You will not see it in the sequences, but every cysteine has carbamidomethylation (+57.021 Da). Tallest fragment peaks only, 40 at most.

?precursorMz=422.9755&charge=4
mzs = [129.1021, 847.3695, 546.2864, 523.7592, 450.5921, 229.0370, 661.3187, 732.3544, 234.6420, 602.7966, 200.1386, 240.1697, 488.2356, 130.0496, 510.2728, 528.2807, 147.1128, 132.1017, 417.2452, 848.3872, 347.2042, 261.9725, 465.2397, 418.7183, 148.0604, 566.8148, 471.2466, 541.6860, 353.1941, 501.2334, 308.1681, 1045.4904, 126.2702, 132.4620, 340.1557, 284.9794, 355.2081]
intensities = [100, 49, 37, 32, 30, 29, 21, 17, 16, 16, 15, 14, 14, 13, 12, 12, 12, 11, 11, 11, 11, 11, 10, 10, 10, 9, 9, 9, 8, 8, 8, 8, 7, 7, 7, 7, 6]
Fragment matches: b2^2 129.10 | y1-H2O 130.05 | y1 148.06 | int. AK 200.14 | b4-NH3^2 234.64 | b2-NH3 240.17 | y3 417.25 | prec-NH3^4 418.72 | y8^2 488.24 | y9^2 523.76 | y4-H2O 528.28 | y4 546.29 | y11^2 602.80 | y5 661.32 | y6 732.35 | y7 847.37
Best hit: KKLDSAAKDADERIE [99%]
PTMs: none | Chemical formula: C70H121N21O27 | Calculated monoisotopic mass: 1687.8741 Da | Precursor mass error: -0.7 ppm | Intensity explained: 62% | Protein: Dynactin subunit 1 (DCTN1, Q14203) | Position in protein: 978-992

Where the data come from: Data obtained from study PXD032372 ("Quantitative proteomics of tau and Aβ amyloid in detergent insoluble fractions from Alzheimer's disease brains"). The sample derives from Homo sapiens. Sample conditions: material: frontal cortex; clinical group: Alzheimer's disease. Proteins were subjected to digestion with Lys-N. Instrument: Orbitrap Eclipse, HCD.